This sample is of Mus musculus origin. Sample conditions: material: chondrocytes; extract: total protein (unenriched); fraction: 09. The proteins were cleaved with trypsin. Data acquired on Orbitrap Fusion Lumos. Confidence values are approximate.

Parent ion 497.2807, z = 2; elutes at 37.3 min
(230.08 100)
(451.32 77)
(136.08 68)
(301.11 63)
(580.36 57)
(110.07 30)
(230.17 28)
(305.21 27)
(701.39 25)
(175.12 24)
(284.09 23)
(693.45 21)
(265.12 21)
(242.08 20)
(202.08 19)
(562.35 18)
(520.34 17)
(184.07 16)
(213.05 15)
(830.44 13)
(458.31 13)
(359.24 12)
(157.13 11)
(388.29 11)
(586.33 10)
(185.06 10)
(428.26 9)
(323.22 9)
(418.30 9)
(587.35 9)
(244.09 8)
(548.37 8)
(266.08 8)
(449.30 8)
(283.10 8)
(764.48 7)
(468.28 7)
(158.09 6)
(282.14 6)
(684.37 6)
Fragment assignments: 451.32: y1 +K(tmtpro), 580.36: y2 +E, 693.45: y3 +I, 244.09: b3 +DAG, 301.11: b4 +G, 562.35: y2-H2O, 283.10: b4-H2O, 305.21: whole tag
Match: DAGGIEK(tmtpro) (probable, 95%)
PTMs: a TMTpro tag on K7
Monoisotopic mass: 992.5463 Da
Precursor error: +0.5 ppm
Share of listed intensity explained: 33%
Bond coverage: 4 of 6
Source protein: Catenin delta-2 (Ctnnd2, O35927)
Protein's organism: Mus musculus